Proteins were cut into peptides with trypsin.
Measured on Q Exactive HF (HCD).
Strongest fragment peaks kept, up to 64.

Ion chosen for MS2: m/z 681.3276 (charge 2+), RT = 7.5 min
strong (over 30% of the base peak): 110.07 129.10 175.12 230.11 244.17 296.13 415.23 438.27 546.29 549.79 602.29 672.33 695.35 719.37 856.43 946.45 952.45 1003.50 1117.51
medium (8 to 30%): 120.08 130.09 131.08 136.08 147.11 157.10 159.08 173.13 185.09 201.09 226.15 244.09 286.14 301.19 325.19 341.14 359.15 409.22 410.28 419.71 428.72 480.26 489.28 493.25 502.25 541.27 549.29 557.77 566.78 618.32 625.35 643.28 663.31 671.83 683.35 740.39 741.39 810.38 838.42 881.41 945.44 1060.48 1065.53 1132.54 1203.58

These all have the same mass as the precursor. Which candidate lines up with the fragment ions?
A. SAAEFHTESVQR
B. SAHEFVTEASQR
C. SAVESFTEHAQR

A, peptide SAAEFHTESVQR.

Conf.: confident
Marked peaks:
175.12	y1
489.28	y4
618.32	y5
719.37	y6
856.43	y7
428.72	y7++
1003.50	y8
502.25	y8++
1132.54	y9
566.78	y9++
1203.58	y10
602.29	y10++
159.08	b2
230.11	b3
359.15	b4
643.28	b6
838.42	y7-H2O
419.71	y7-H2O++
493.25	y8-H2O++
557.77	y9-H2O++
341.14	b4-H2O
131.08	a2
672.33	precursor-H2O++
201.09	internal AE
110.07	Imm-H
120.08	Imm-F